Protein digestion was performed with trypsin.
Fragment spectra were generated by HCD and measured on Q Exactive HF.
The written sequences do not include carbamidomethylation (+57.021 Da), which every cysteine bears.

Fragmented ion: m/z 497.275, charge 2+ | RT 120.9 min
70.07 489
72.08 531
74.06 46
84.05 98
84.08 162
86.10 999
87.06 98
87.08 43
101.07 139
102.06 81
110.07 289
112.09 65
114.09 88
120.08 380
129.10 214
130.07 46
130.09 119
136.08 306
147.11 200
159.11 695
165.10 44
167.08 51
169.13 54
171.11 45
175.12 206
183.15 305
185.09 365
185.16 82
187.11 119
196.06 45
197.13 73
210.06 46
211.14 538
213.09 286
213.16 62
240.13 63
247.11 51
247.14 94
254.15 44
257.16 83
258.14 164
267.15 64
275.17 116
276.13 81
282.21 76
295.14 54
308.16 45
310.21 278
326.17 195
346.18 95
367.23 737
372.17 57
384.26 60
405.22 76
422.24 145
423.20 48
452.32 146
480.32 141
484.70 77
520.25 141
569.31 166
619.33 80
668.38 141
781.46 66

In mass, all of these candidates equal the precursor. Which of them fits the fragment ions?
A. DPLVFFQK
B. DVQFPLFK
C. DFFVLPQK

It's A: DPLVFFQK. How many b and y ions does each candidate match? 8 for A, 1 for B and 2 for C.

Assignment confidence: almost certain
Explained peaks:
y1+ +K 147.11
y2+ +Q 275.17
y3+ +F 422.24
y4+ +F 569.31
y5+ +V 668.38
y6+ +L 781.46
b2+ +DP 213.09
b3+ +L 326.17
y1-H2O+ 129.10
y1-NH3+ 130.09
y2-H2O+ 257.16
y2-NH3+ 258.14
b3-H2O+ 308.16
a2+ 185.09
int(PL-CO) 183.15
int(LV-CO) 185.16
int(PL) 211.14
int(LV) 213.16
int(VF) 247.14
int(FF-CO) 267.15
int(FQ) 276.13
int(FF) 295.14
int(PLV) 310.21
int(FFQ) 423.20
imm. P 70.07
imm. V 72.08
imm. Q-NH3 84.05
imm. K-NH3 84.08
imm. L/I 86.10
imm. Q 101.07
imm. F 120.08